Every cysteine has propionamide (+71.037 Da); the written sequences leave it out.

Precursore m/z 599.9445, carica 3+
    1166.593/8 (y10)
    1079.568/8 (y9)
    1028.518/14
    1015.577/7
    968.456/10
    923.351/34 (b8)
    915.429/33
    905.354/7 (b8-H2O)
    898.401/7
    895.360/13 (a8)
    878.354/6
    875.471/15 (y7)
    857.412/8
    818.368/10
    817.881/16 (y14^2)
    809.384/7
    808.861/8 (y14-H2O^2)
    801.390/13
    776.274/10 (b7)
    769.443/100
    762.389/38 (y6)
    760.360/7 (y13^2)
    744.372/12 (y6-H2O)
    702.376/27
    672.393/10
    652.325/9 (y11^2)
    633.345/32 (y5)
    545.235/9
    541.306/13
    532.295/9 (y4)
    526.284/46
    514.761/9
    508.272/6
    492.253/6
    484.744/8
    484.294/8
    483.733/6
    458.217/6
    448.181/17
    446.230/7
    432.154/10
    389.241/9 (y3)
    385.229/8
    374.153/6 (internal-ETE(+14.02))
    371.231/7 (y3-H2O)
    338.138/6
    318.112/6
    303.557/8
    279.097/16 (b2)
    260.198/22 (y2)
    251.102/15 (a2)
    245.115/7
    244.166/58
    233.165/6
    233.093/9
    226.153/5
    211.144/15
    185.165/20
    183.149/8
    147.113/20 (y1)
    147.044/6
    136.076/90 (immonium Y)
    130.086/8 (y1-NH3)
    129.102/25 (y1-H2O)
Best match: YDTDHSGFIETE(+14.02)ELK, good, 85%; or another sequence or form, speculative, 15%
Mods: methylation on E12 | Formula: C79H116N18O30 | Intensity explained: 44% | Taxon: Bos taurus | Order not fixed by the main ion series: T3-D4

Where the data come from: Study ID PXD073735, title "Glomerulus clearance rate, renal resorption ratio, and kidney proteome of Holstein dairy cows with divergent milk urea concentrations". The sample material stems from Bos taurus. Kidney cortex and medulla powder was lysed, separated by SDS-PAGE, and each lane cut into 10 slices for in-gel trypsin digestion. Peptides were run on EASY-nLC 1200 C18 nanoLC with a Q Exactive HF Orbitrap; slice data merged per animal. Sample conditions: strain: German Holstein; material: kidney cortex and medulla; medium: total mixed ration, 15% crude protein. Digestion was done with trypsin. The mass spectrometer used for acquisition was Q Exactive HF.